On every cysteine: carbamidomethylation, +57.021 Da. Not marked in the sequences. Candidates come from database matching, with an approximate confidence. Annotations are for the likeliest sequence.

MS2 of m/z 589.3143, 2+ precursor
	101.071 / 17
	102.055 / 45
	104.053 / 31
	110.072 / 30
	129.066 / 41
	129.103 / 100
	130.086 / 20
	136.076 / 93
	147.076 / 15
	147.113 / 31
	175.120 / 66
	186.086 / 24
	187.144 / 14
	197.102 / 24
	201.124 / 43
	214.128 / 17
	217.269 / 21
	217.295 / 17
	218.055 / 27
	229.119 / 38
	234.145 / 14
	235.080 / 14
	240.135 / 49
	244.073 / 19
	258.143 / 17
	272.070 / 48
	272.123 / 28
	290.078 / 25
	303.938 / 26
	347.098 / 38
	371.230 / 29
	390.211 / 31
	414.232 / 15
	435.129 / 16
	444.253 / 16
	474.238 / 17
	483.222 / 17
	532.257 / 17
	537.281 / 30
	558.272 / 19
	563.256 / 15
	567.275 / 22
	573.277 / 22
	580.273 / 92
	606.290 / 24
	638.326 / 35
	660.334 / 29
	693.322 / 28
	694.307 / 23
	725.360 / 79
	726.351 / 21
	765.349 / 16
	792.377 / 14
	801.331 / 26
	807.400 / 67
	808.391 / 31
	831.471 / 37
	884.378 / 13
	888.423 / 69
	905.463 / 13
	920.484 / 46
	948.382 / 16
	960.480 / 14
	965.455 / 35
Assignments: 102.055 a_1, 175.120 y_1, 240.135 b_2-H2O, 258.143 b_2, 371.230 b_3, 444.253 y_4, 660.334 y_6, 807.400 y_7, 920.484 y_8
Sequence: EKIFSEATPR, probability 99%
PTMs: none
Molecular formula: C52H84N14O17
Theoretical neutral mass: 1176.6139 Da
Precursor mass error: +0.1 ppm
Bonds covered: 5 of 9
Protein match: NAD-dependent protein deacetylase sirtuin-2 (Sirt2, Q8VDQ8)
Location: 211-220
Organism: Mus musculus
Stretches of unproven order: E1-K2, S5-E6, A7-P9

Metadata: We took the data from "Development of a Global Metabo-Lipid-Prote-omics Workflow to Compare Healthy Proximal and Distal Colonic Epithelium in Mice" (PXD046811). Sample species: Mus musculus. Recorded for this sample: genotype: wild type; health: healthy. Digestion was done with trypsin. Instrument = Q Exactive HF-X; fragmentation = HCD.